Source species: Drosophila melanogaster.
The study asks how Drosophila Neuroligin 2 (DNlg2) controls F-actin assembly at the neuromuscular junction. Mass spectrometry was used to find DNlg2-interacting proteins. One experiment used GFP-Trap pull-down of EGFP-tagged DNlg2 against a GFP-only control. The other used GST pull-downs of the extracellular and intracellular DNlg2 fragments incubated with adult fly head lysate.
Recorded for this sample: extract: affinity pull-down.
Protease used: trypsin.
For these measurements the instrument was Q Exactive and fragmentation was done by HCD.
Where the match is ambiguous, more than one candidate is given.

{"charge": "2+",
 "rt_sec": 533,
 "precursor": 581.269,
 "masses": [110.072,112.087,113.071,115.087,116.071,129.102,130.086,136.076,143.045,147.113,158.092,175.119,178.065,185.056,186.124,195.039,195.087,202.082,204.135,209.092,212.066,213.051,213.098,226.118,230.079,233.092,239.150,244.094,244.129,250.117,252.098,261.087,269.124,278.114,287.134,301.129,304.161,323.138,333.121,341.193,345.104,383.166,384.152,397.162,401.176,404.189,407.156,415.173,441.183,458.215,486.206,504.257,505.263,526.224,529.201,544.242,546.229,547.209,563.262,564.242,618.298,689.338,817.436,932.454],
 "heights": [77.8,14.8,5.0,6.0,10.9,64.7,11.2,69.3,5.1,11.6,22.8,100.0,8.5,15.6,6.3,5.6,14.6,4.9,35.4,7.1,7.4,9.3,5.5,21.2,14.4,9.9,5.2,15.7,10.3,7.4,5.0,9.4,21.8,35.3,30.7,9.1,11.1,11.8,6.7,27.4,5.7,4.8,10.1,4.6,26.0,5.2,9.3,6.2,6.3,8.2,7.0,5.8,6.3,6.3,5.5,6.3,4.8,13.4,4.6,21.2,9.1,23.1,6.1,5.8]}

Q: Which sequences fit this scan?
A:
* DNDKANYHGK [near certain]

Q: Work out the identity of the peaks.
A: y1+ at 147.113, y2+ at 204.135, y3+ at 341.193, y4+ at 504.257, y5+ at 618.298, y6+ at 689.338, y7+ at 817.436, y8+ at 932.454, b2+ at 230.079, b3+ at 345.104, b5+ at 544.242, y1-H2O+ at 129.102, y1-NH3+ at 130.086, y2-H2O+ at 186.124, y8-NH3++ at 458.215, b2-H2O+ at 212.066, b2-NH3+ at 213.051, b5-H2O+ at 526.224, a2+ at 202.082, int. NYH at 415.173, int. ANYH at 486.206, Imm-H at 110.072, Imm-Y at 136.076

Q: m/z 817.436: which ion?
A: The peak at m/z 817.436 is assigned to y7+, which represents the last 7 residues (KANYHGK), charge 1+.

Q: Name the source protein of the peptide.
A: Enolase (Eno, P15007), residues 118 to 127.

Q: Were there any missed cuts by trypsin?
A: Yes, 1: after K4.